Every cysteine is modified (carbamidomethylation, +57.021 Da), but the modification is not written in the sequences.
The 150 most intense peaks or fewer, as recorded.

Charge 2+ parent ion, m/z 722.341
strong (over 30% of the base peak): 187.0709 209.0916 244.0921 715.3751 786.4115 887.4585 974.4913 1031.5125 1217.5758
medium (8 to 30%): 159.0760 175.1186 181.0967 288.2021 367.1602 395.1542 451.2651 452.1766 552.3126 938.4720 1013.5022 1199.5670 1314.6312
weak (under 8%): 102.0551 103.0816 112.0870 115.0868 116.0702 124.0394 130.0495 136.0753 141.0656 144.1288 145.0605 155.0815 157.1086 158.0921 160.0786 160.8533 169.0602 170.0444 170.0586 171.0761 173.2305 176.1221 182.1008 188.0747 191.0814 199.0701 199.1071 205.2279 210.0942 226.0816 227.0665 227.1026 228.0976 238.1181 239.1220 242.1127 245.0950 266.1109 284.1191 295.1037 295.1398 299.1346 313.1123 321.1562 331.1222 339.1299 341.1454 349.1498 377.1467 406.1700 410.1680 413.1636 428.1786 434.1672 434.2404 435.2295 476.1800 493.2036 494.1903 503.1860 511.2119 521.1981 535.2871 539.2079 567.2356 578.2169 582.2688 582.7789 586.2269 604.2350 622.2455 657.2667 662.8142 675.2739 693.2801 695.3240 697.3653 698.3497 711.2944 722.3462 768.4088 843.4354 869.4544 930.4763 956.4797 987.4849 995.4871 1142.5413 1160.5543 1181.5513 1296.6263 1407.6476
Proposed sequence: EPGEGSTAYTYIR
Estimated probability: 0.99
Modified residues: none; Molecular formula: C63H94N16O23; Matched intensity: 81%; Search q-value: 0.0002; Observed mass: 1442.667 Da; Stretches of unproven order: none
Fragment ions: y9+ 1031.5125; y7+ 887.4585; GE internal 187.0709; y6+ 786.4115; y5+ 715.3751; GEG internal 244.0921; y8+ 974.4913; y11+ 1217.5758; b2-H2O+ 209.0916; y4+ 552.3126; y1+ 175.1186; b5-H2O+ 452.1766; y12+ 1314.6312; GE-CO internal 159.0760; y3+ 451.2651; y11-H2O+ 1199.5670; y2+ 288.2021; y9-H2O+ 1013.5022; b4-H2O+ 395.1542; y10+ 1160.5543; a2+ 199.1071; a1+ 102.0551; b3-H2O+ 266.1109; b6-H2O+ 539.2079; GEG-H2O internal 226.0816; y8-H2O+ 956.4797; y7-H2O+ 869.4544; GEGS internal 331.1222; GE internal isotope 188.0747; y7-H2O++ 435.2295; y12-H2O+ 1296.6263; GEG internal isotope 245.0950; b2-H2O+ isotope 210.0942; y3-NH3+ 434.2404; PG internal 155.0815; YTY-H2O internal 410.1680; YTY internal 428.1786; y10-H2O+ 1142.5413; immonium Y 136.0753; y4-NH3+ 535.2871; PGEG internal 341.1454; y5-H2O+ 697.3653; b2+ 227.1026; GS internal 145.0605; y1-NH3+ 158.0921; GE-H2O internal 169.0602; b4+ 413.1636; b8-H2O+ 711.2944; y6-H2O+ 768.4088; y5-NH3+ 698.3497; y1-H2O+ 157.1086; y1+ isotope 176.1221; GE-CO internal isotope 160.0786; immonium R-NH3 112.0870

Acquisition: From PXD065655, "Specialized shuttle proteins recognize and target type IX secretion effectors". The sample material stems from Flavobacterium johnsoniae. Experimental condition: strain: CJ1827 (streptomycin-resistant derivative of ATCC 17061); material: cell lysate; medium: Casitone Yeast Extract (CYE); extract: anti-GFP co-immunoprecipitation after DSSO cross-linking. The protease here was trypsin. Recorded on Q Exactive Plus. Multiply charged fragments may be listed at their singly charged m/z, since the data were charge-deconvoluted.